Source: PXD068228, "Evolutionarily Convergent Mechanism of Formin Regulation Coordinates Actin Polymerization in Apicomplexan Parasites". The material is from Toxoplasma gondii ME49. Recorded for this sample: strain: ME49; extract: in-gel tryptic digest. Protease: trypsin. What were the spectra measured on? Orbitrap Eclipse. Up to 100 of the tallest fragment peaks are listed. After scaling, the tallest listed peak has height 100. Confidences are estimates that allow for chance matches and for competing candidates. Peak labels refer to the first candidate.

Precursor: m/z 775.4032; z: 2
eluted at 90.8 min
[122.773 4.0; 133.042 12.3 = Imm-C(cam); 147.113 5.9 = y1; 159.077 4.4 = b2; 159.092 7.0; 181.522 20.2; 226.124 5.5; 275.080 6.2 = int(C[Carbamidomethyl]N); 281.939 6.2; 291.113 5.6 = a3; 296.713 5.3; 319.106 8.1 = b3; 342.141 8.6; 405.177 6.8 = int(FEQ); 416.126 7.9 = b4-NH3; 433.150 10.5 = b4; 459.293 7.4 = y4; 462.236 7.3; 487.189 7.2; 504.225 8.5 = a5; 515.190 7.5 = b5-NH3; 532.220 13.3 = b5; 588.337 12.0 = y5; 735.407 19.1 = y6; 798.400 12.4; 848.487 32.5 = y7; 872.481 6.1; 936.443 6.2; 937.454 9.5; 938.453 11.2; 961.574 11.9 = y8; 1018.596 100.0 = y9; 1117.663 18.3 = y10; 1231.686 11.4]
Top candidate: TGC[Carbamidomethyl]NVGLLFEQLAK (confidence 99%)
PTMs: carbamidomethylation on C3
Molecular formula: C68H112N18O21S
Stretches of unproven order: T1-G2, Q11-A13